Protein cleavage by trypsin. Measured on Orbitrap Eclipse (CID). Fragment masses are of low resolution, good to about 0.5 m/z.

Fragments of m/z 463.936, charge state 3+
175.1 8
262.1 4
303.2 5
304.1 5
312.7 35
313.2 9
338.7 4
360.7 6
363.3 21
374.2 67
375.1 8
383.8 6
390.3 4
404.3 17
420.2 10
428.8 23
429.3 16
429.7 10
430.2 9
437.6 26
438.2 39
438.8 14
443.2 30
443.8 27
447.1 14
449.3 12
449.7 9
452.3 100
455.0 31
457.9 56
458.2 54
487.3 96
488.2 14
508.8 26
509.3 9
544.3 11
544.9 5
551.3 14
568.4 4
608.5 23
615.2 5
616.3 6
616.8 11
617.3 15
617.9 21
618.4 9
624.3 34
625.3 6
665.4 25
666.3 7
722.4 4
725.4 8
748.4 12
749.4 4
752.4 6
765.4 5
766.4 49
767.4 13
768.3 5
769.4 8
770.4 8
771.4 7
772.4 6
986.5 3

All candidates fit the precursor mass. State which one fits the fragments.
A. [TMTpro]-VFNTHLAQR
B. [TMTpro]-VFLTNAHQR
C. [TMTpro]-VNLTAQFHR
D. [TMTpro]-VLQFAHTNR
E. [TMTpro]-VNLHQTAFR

It's A: [TMTpro]-VFNTHLAQR. Matched b and y ions stand at 18 for A, 12 for B, 5 for C, 7 for D and 5 for E.

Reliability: 0.99
Fragment annotation:
mz,ion
175.1,y1
303.2,y2
312.7,y5^2
363.3,y6^2
374.2,y3
375.1,y3+i
383.8,b4^2
404.3,b1
420.2,y7^2
443.2,b5-18^2
452.3,b5^2
457.9,parent-18^3
487.3,y4
488.2,y4+i
508.8,b6^2
544.3,b7^2
551.3,b2
608.5,b8^2
624.3,y5
625.3,y5+i
665.4,b3
666.3,b3+i
725.4,y6
748.4,b4-18
766.4,b4
767.4,b4+i
986.5,y8